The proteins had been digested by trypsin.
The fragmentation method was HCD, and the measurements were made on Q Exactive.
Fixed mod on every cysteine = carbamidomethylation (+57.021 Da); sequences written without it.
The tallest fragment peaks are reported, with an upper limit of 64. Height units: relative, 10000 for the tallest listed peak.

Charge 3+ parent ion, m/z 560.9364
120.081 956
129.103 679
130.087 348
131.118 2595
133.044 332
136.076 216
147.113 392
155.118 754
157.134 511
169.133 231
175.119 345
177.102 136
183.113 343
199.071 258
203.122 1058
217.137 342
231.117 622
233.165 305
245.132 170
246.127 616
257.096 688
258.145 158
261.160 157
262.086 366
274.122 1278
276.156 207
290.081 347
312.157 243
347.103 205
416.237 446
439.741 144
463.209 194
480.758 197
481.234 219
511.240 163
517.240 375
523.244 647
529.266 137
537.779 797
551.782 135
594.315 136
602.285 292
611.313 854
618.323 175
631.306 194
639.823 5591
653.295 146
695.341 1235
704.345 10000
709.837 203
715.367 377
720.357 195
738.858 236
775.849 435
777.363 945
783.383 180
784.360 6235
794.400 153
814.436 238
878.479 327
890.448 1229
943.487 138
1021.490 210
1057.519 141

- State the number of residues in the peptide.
  13 residues long.

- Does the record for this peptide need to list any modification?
  No reportable modification.

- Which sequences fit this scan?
  LCEGFNEVLRQCR
Chance of being right: 99%

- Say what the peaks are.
  175.119: y(1), 463.209: y(3), 416.237: y(6)^2, 480.758: y(7)^2, 537.779: y(8)^2, 611.313: y(9)^2, 639.823: y(10)^2, 704.345: y(11)^2, 784.360: y(12)^2, 523.244: y(12)^3, 274.122: b(2), 602.285: y(4)-NH3, 715.367: y(5)-NH3, 814.436: y(6)-NH3, 943.487: y(7)-NH3, 1057.519: y(8)-NH3, 529.266: y(8)-NH3^2, 631.306: y(10)-NH3^2, 695.341: y(11)-H2O^2, 775.849: y(12)-NH3^2, 246.127: a(2), 262.086: internal CE-CO, 290.081: internal CE, 347.103: internal CEG, 120.081: imm. F, 133.044: imm. C(cam)